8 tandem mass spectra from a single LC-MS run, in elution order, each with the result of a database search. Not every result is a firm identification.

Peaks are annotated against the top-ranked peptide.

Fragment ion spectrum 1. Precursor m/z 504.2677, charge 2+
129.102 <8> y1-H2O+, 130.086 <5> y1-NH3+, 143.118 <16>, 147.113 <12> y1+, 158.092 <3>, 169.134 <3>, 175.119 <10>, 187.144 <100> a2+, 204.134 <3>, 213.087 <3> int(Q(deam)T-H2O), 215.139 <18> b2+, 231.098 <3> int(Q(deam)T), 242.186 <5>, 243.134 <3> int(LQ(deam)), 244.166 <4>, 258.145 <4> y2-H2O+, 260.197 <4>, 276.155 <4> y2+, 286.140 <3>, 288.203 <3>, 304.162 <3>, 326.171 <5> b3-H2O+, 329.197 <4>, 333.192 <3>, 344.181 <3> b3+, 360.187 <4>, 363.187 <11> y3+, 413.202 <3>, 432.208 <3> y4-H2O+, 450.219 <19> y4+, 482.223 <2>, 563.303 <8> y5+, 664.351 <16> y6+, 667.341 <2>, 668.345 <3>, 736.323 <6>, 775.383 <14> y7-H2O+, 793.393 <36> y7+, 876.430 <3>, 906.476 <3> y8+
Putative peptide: TLQ(deam)TLSSEK
Confidence: 99%

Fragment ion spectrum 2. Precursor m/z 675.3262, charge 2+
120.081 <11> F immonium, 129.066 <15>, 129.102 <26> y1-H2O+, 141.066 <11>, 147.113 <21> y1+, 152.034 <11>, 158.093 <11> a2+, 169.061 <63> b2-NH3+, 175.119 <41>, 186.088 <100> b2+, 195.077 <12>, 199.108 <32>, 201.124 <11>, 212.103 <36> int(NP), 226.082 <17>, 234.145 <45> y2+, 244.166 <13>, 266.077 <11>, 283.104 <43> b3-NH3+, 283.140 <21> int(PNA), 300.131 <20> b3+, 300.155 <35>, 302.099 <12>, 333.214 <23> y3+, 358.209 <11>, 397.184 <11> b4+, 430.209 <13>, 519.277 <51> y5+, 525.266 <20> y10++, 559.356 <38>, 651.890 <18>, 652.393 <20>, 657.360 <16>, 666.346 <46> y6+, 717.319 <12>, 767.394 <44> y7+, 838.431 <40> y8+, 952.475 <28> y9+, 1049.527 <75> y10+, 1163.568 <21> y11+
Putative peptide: GQNPNATFGEVSK with an M+1 precursor
Confidence: 90%

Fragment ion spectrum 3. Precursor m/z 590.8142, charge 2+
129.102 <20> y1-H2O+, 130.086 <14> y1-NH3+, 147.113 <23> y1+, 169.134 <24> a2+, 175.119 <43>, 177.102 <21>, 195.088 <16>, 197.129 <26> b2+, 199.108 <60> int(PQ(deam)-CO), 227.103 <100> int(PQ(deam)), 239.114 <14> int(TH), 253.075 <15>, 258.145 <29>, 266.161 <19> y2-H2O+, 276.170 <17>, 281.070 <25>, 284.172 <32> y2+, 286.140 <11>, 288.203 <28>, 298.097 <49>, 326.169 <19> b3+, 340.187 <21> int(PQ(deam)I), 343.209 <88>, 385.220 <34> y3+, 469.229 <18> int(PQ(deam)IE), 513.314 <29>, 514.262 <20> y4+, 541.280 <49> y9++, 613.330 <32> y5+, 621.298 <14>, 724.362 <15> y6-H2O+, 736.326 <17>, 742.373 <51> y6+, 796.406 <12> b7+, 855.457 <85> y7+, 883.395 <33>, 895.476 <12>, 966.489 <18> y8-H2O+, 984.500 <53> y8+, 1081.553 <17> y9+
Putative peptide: VPQ(deam)IEVETHK
Confidence: 99%

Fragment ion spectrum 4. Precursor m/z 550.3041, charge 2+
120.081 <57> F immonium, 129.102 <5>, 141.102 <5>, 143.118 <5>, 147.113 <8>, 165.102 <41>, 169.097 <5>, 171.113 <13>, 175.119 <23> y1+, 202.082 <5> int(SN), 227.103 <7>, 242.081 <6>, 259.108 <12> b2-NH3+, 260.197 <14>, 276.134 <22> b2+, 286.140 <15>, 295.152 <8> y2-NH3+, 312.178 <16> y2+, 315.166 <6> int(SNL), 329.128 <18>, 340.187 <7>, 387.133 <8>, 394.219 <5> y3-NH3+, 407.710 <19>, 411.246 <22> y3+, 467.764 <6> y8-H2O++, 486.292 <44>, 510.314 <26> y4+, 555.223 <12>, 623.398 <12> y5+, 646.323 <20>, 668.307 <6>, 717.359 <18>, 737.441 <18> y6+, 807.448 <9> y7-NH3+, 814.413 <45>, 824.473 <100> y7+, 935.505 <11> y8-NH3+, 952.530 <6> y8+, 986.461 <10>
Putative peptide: FQSNLVVHR
Confidence: 99%

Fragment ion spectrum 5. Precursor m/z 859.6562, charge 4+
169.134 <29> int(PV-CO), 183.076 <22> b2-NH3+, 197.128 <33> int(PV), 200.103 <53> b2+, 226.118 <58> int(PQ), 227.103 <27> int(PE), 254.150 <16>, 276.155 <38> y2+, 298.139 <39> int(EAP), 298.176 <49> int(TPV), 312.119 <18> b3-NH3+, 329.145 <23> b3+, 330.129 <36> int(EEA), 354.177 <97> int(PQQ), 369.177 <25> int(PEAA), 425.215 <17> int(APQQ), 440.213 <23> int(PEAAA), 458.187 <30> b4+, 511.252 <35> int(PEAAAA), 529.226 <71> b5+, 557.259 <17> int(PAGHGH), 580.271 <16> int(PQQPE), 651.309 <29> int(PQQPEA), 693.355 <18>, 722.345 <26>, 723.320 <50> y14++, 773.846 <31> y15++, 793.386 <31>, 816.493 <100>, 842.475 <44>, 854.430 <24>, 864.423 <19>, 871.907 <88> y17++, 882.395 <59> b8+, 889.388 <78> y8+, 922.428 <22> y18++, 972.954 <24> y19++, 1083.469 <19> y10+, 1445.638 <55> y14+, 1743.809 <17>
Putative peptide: AQEEAPQQPEAAAAVTTPVTPAGHGHPEANSN(deam)EK
Confidence: 65%
Runners-up: AQEEAPQQPEAAAAVTTPVTPAGHGHPEAN(deam)SNEK, 20%

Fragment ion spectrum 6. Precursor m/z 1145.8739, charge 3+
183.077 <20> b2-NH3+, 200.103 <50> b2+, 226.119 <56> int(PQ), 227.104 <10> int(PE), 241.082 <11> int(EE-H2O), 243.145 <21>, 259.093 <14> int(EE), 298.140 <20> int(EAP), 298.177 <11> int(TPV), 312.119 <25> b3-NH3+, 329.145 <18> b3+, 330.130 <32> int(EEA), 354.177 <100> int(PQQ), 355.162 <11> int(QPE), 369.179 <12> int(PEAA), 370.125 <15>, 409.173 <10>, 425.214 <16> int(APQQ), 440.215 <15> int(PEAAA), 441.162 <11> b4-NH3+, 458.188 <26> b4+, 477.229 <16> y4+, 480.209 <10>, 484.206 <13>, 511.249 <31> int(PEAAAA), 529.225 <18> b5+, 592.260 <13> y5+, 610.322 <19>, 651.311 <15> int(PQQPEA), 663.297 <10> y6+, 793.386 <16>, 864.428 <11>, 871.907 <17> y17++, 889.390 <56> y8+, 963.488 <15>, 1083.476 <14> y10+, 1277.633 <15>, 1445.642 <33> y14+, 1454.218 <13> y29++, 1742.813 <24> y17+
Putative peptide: AQEEAPQQPEAAAAVTTPVTPAGHGHPEAN(deam)SNEK
Confidence: 90%

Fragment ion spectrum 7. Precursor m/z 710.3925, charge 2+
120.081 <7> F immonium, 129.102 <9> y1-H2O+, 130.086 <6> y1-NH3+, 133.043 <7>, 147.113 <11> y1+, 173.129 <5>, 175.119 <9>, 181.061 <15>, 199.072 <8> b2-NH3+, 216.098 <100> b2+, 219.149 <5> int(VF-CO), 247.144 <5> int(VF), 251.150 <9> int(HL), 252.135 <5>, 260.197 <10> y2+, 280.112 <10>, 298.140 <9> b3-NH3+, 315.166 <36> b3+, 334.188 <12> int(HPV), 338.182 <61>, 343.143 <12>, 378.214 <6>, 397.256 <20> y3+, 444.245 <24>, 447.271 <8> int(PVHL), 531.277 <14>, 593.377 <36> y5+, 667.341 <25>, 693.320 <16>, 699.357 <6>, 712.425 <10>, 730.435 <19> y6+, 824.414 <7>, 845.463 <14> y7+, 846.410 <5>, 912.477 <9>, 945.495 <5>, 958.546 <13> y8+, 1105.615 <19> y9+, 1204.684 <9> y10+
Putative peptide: SQVFIDHPVHLK
Confidence: 99%

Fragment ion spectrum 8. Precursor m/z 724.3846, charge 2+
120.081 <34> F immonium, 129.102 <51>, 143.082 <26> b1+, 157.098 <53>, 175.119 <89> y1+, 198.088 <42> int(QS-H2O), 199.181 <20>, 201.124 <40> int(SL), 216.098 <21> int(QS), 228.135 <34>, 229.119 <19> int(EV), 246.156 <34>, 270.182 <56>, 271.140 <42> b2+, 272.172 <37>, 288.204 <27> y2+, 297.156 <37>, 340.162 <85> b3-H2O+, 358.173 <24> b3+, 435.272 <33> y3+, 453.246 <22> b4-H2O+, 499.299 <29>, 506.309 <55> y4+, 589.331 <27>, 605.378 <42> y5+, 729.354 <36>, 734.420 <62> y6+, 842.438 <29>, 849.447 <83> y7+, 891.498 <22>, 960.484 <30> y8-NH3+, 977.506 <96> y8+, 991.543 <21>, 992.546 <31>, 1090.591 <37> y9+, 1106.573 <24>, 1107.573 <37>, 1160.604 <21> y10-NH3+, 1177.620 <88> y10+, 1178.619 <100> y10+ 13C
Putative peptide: (carb)-VQSLQDEVAFLR
Confidence: 99%

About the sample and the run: Derived from Homo sapiens. Proteins were proteolysed with trypsin. Fragment ions were generated by HCD.